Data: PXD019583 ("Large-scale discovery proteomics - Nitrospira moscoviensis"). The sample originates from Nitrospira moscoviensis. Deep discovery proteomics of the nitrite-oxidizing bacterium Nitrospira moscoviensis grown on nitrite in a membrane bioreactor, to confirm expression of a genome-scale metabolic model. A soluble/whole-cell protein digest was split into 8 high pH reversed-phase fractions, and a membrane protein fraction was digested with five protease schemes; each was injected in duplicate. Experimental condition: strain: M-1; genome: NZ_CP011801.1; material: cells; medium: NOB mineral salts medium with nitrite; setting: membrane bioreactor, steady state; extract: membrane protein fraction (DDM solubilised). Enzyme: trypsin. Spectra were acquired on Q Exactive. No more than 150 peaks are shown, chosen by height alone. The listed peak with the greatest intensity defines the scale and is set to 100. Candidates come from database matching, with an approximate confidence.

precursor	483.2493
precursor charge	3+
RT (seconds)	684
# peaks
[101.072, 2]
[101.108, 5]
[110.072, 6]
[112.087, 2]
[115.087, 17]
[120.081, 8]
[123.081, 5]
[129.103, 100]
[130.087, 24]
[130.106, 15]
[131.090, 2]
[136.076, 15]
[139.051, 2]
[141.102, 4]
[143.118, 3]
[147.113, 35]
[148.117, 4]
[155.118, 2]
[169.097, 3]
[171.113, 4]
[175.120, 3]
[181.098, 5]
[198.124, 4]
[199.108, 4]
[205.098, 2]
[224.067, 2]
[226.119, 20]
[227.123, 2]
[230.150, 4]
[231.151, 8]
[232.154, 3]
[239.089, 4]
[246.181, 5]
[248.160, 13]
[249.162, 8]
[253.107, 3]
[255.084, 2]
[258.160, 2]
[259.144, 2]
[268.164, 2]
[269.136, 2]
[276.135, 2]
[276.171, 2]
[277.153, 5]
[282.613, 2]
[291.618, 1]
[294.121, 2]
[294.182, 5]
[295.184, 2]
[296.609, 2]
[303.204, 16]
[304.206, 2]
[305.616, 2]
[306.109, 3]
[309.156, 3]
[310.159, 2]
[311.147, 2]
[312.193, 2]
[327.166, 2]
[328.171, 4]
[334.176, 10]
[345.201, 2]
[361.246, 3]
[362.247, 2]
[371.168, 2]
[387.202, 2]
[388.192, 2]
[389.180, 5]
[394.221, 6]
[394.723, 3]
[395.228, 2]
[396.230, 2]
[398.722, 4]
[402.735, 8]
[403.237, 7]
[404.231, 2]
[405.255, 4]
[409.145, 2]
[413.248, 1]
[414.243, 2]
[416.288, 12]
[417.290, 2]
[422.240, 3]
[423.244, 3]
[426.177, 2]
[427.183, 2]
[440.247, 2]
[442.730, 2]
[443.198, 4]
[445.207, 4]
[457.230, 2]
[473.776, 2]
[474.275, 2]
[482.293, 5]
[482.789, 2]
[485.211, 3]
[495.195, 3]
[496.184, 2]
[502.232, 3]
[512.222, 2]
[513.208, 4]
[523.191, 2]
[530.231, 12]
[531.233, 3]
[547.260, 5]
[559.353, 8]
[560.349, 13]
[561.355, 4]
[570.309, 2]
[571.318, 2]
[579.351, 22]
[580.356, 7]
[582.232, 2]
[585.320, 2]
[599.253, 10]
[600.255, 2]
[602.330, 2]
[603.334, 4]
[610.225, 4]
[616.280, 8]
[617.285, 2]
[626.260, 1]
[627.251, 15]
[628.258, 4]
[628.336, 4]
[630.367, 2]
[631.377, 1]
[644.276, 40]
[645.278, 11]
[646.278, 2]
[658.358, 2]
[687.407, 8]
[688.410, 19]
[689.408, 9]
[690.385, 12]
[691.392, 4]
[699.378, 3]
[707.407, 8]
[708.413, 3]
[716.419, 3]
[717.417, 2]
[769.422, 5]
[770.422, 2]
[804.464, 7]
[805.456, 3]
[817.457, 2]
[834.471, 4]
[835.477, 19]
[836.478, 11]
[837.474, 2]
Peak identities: 147.11 = y1, 246.18 = y2, 303.20 = y3, 416.29 = y4, 579.35 = y5, 707.41 = y6, 804.46 = y7, 402.74 = y7 2+, 328.17 = b3, 443.20 = b4, 530.23 = b5, 644.28 = b6, 371.17 = b7 2+, 129.10 = y1-H2O, 130.09 = y1-NH3, 690.39 = y6-NH3, 394.22 = y7-NH3 2+, 311.15 = b3-NH3, 426.18 = b4-NH3, 512.22 = b5-H2O, 513.21 = b5-NH3, 626.26 = b6-H2O, 627.25 = b6-NH3, 616.28 = a6, 334.18 = int. YLG, 389.18 = int. PQY, 658.36 = int. PQYLGV, 101.07 = imm. Q, 101.11 = imm. K, 112.09 = imm. R-NH3, 136.08 = imm. Y, 130.11 = y1-H2O isotope, 131.09 = y1-NH3 isotope, 148.12 = y1 isotope, 304.21 = y3 isotope, 394.72 = y7-NH3 2+ isotope, 395.23 = y7-NH3 2+ 2nd isotope, 403.24 = y7 2+ isotope, 417.29 = y4 isotope, 531.23 = b5 isotope, 580.36 = y5 isotope, 617.29 = a6 isotope, 628.26 = b6-NH3 isotope, 645.28 = b6 isotope, 646.28 = b6 2nd isotope, 691.39 = y6-NH3 isotope, 708.41 = y6 isotope
Sequence: NGRDSNPQYLGVK
P(correct): 99%
Modifications: none | Molecular formula: C61H98N20O21 | Calculated monoisotopic mass: 1446.7215 Da | Precursor mass error: +3.1 ppm | Protein match: Large ribosomal subunit protein bL27 (rpmA, A0A0K2G8Y6) | Residues: 12-24 | Protein's organism: Nitrospira moscoviensis
Likely co-fragmented peptide: KFGAPTITK, 2+, precursor 481.79. Ions: 248.16 = y2, 276.17 = b2, 361.25 = y3, 404.23 = b4, 602.33 = b6, 687.41 = y7, 834.47 = y8